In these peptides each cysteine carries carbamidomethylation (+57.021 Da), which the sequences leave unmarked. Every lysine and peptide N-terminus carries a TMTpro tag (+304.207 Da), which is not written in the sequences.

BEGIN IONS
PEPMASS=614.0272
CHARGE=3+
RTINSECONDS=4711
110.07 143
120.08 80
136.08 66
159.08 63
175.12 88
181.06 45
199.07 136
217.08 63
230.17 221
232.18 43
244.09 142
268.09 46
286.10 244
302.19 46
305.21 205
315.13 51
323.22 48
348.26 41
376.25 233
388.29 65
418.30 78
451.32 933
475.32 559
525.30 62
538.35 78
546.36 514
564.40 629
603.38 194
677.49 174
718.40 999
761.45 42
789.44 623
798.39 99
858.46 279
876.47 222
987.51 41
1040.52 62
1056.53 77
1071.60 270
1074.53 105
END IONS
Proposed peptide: AVAGDASESALLK (confidence 99%)
Calculated mass: 1839.0599 Da | Share of listed intensity explained: 77% | Cleavages seen: 10 of 12 | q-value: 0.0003 | Protein match: Sodium/potassium-transporting ATPase subunit alpha-1 (Atp1a1, Q8VDN2) | Residues: 446-458 | Protein's organism: Mus musculus | Order not fixed by the main ion series: E8-A10
Ion assignments: 159.08 [internal AS], 199.07 [internal SE-H2O], 217.08 [internal SE], 244.09 [internal AGD], 305.21 [tag ion], 315.13 [internal AGDA], 348.26 [a1], 376.25 [b1], 451.32 [y1], 475.32 [b2], 546.36 [b3], 564.40 [y2], 603.38 [b4], 677.49 [y3], 718.40 [b5], 761.45 [a6], 789.44 [b6], 858.46 [b7-H2O], 876.47 [b7], 987.51 [b8-H2O], 1074.53 [b9-H2O]

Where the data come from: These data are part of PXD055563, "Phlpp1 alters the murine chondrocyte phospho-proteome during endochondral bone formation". The sample material stems from Mus musculus. Experimental condition: material: chondrocytes; extract: total protein (unenriched); fraction: 02. The sample was digested using trypsin. Measured on Orbitrap Fusion Lumos.